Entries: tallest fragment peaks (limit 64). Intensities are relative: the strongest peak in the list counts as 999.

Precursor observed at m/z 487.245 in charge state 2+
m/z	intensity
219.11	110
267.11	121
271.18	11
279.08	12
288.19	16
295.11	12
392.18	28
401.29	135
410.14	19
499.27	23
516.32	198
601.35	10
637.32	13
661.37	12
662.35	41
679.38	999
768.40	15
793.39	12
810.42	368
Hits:
- YMYDLLR (very high, 99%)
Modified residues: none | Elemental formula: C45H68N10O12S | Calculated monoisotopic mass: 972.4739 Da | Backbone bonds with an ion: 4 of 6 | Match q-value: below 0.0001 | From protein: Fused isobutyryl-CoA mutase (icmF, A5FHG1) | Location: 82-88 | Species: Flavobacterium johnsoniae | Measured neutral mass: 972.475 Da | Order taken from the database: L5-R7
Fragment matches: 267.11 = a2, 271.18 = y2-NH3, 295.11 = b2, 401.29 = y3, 516.32 = y4, 661.37 = y5-H2O, 662.35 = y5-NH3, 679.38 = y5, 793.39 = y6-NH3, 810.42 = y6

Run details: Sample organism: Flavobacterium johnsoniae. The peptides come from proteins digested with trypsin. Mass spectrometer: timsTOF Pro.